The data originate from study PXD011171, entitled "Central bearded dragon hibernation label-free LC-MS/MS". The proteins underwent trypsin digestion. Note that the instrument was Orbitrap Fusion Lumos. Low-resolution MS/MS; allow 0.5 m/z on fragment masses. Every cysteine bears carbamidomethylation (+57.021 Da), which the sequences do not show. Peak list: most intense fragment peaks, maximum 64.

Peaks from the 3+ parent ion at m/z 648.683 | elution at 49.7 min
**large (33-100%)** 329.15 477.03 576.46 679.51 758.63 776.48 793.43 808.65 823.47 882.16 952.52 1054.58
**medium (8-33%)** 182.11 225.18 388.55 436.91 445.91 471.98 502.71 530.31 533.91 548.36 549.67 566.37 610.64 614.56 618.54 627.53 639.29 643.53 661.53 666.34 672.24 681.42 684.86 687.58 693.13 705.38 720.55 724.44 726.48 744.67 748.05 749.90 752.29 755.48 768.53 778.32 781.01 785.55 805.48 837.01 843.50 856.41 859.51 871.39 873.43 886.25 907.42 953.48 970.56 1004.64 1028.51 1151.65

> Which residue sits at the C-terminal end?
That is tyrosine (Y).

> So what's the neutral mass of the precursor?
Evaluating 3 × (m/z − 1.00728) gives 1943.027 Da.

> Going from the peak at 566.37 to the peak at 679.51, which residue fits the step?
Measured gap 113.14 versus residue mass 113.08: a match to leucine or isoleucine (L/I).

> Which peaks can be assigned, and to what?
y1: 182.11
b2: 225.18
y2: 329.15
b8(2+): 445.91
b5: 566.37
y11(2+): 576.46
b6: 679.51
b15-18(2+): 749.90
b7: 793.43
b16(2+): 808.65
y7: 843.50
b17(2+): 882.16
y10: 1054.58
y11: 1151.65

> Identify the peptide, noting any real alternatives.
SHNKVLNPPGGKSSIVFY (confident)

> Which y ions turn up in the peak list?
y1, y2, y7, y10 and y11.

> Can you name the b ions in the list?
b2, b5, b6, b7, b8, b16 and b17.